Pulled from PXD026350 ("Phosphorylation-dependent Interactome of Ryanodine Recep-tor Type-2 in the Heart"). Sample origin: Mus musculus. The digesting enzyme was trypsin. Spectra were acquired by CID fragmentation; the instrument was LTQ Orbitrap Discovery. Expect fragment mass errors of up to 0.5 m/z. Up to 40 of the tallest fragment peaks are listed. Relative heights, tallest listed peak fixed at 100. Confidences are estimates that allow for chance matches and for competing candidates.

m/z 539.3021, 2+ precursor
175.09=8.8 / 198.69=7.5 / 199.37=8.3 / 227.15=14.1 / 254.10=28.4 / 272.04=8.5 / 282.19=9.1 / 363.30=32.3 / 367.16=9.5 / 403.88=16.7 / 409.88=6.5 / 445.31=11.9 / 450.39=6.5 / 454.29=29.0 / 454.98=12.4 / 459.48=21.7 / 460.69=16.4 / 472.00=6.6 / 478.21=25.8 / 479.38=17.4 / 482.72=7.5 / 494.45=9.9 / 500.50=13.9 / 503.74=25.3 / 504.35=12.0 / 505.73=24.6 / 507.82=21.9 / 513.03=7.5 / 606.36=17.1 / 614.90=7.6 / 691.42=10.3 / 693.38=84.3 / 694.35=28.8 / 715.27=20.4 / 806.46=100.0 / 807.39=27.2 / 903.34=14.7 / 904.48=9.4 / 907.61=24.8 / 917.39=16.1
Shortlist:
* [Carbamidomethyl]-LTISKDTSR - fair
Fragment ions: [(175.09, "y1"), (363.30, "y3"), (478.21, "y4"), (606.36, "y5"), (693.38, "y6"), (806.46, "y7"), (403.88, "y7 2+"), (907.61, "y8"), (272.04, "b2"), (715.27, "b6"), (903.34, "b8"), (254.10, "b2-H2O"), (367.16, "b3-H2O"), (454.29, "b4-H2O or y8 2+"), (694.35, "y6 M+1"), (807.39, "y7 M+1"), (904.48, "b8 M+1")]